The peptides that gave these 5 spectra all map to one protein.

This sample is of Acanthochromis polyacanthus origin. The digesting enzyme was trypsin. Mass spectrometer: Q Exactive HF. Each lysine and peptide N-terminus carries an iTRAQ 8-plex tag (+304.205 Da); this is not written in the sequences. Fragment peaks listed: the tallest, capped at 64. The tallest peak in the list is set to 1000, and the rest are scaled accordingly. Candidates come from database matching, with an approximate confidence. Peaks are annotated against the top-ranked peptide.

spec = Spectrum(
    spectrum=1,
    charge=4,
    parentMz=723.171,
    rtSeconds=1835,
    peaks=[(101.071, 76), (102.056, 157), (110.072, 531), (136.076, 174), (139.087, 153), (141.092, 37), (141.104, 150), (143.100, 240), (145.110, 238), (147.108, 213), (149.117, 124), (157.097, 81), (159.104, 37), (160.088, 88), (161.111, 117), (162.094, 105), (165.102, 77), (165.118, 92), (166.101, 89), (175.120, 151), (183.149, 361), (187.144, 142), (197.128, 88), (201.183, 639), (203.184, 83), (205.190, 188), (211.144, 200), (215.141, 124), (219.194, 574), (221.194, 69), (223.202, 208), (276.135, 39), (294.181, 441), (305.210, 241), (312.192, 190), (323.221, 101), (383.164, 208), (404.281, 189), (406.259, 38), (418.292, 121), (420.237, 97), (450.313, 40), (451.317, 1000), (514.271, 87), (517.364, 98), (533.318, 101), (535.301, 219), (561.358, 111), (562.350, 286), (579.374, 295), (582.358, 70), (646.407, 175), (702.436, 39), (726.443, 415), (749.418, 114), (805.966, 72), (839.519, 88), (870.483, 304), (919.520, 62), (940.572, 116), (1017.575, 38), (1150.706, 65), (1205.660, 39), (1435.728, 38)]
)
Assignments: 101.071 -> immonium Q, 102.056 -> immonium E, 294.181 -> PIT-H2O internal, 305.210 -> whole tag, 312.192 -> PIT internal, 406.259 -> b1, 451.317 -> y1, 535.301 -> b2, 562.350 -> y2-NH3, 579.374 -> y2, 726.443 -> y3, 749.418 -> b11^2, 805.966 -> b12^2, 839.519 -> y4, 870.483 -> b13^2, 940.572 -> y5, 1150.706 -> y7
Putative IDs:
1. TEPLQRPVGNTIEPITLFQK | confident, 99%

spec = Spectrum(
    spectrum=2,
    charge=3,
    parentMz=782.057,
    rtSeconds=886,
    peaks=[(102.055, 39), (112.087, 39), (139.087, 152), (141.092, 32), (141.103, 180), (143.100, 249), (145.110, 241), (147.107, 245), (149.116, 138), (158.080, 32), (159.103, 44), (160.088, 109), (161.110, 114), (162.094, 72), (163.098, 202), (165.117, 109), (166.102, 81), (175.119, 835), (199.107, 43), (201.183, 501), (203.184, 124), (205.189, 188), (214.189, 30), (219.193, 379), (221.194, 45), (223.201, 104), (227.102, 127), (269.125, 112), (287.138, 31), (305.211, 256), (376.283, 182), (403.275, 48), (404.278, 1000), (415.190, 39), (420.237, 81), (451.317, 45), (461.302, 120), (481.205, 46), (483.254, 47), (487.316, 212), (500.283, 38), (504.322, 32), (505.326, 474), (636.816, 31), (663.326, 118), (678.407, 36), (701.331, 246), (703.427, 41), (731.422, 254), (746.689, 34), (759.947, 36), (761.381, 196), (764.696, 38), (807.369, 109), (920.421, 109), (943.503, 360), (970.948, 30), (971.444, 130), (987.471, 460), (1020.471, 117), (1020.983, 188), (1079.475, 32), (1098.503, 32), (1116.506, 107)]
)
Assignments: 102.055 -> immonium E, 112.087 -> immonium R-NH3, 175.119 -> y1, 199.107 -> TP internal, 227.102 -> PE internal, 287.138 -> y2-NH3, 305.211 -> whole tag, 376.283 -> a1, 404.278 -> b1, 415.190 -> ERE internal, 483.254 -> y4-NH3, 487.316 -> b2-H2O, 500.283 -> y4, 505.326 -> b2, 636.816 -> y11^2, 701.331 -> y12^2, 703.427 -> a4, 731.422 -> b4, 761.381 -> y7, 807.369 -> y14^2, 920.421 -> y16^2, 943.503 -> b6, 970.948 -> y17^2, 987.471 -> y9, 1098.503 -> y10-H2O, 1116.506 -> y10
Putative IDs:
1. VTPEPDEREPESSSPVER | confident, 99%

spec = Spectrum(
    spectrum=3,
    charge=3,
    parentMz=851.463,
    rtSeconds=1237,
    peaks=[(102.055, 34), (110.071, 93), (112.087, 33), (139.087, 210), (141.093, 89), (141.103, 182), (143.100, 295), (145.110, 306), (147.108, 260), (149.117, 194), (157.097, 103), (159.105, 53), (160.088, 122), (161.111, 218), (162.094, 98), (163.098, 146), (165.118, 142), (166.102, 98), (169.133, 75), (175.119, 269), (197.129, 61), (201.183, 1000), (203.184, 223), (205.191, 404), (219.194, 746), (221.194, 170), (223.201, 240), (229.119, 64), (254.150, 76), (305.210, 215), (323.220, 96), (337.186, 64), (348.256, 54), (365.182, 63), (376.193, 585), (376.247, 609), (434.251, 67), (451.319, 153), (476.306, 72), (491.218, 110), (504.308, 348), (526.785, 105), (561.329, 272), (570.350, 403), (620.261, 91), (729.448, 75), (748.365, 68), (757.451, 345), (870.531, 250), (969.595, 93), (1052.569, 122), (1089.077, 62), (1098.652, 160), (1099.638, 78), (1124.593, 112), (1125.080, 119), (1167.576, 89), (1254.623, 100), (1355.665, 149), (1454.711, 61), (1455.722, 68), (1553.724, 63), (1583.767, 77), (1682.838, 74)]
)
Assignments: 102.055 -> immonium E, 112.087 -> immonium R-NH3, 175.119 -> y1, 254.150 -> GPV internal, 305.210 -> whole tag, 348.256 -> a1, 376.193 -> y3, 376.247 -> b1, 476.306 -> a2, 491.218 -> y4, 504.308 -> b2, 526.785 -> y6^2, 561.329 -> b3, 620.261 -> y5, 757.451 -> b5, 870.531 -> b6, 969.595 -> b7, 1052.569 -> y6, 1089.077 -> y17^2, 1098.652 -> b8, 1167.576 -> y7, 1254.623 -> y8, 1355.665 -> y9, 1454.711 -> y10, 1455.722 -> y10 isotope, 1583.767 -> y11, 1682.838 -> y12
Putative IDs:
1. AQGPVIVEVTSDKEDSNR | confident, 99%

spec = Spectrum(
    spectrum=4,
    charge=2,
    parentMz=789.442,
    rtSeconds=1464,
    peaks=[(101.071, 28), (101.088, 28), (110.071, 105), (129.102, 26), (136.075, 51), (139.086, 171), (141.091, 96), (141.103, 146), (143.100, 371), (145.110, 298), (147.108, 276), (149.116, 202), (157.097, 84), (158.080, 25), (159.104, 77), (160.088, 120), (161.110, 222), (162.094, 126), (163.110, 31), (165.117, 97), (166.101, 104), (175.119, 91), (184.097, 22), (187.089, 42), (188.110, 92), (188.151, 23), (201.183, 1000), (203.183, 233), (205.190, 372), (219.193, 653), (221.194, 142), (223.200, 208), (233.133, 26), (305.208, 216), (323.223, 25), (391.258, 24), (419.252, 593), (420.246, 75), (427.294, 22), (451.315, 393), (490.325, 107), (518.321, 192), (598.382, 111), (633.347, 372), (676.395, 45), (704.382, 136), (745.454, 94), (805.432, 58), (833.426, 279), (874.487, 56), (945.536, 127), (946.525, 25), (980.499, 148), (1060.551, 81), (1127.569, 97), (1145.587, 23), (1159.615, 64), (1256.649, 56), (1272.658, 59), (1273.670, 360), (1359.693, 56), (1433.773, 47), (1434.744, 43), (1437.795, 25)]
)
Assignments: 305.208 -> whole tag, 391.258 -> a1, 419.252 -> b1, 451.315 -> y1, 490.325 -> a2, 518.321 -> b2, 598.382 -> y2, 633.347 -> b3, 704.382 -> b4, 745.454 -> y3, 805.432 -> a5, 833.426 -> b5, 874.487 -> y4, 945.536 -> y5, 980.499 -> b6, 1060.551 -> y6, 1127.569 -> b7, 1159.615 -> y7
Putative IDs:
1. NVDAEFFK | confident, 99%

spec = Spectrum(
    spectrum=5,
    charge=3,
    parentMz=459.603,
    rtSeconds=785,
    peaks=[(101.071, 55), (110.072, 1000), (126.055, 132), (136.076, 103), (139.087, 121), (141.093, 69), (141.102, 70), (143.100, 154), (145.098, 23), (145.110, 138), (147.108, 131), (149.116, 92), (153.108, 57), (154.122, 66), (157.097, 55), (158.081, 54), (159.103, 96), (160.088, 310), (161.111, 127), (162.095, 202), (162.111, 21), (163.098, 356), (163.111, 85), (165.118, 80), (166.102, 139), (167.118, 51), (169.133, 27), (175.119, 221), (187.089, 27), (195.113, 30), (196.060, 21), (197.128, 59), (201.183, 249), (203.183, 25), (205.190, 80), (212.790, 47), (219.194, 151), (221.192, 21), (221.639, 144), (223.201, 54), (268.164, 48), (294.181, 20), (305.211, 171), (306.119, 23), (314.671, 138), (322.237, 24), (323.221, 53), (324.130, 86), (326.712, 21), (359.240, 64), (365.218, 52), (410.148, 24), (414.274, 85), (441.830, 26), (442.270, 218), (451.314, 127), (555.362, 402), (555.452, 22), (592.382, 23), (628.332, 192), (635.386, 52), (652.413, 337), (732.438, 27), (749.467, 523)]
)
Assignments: 110.072 -> immonium H, 167.118 -> PP-CO internal, 169.133 -> PV-CO internal, 175.119 -> y1, 195.113 -> PP internal, 197.128 -> PV internal, 221.639 -> b1^2, 268.164 -> PVA internal, 294.181 -> PPV internal, 305.211 -> whole tag, 314.671 -> b3^2, 326.712 -> y6^2, 359.240 -> y3, 365.218 -> PPVA internal, 414.274 -> a1, 442.270 -> b1, 555.362 -> y5, 628.332 -> b3, 635.386 -> y6-NH3, 652.413 -> y6, 732.438 -> y7-NH3, 749.467 -> y7
Putative IDs:
1. HADPPPVALR | confident, 99%

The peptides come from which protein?
Microtubule-associated protein 1B (A0A3Q1GYT1).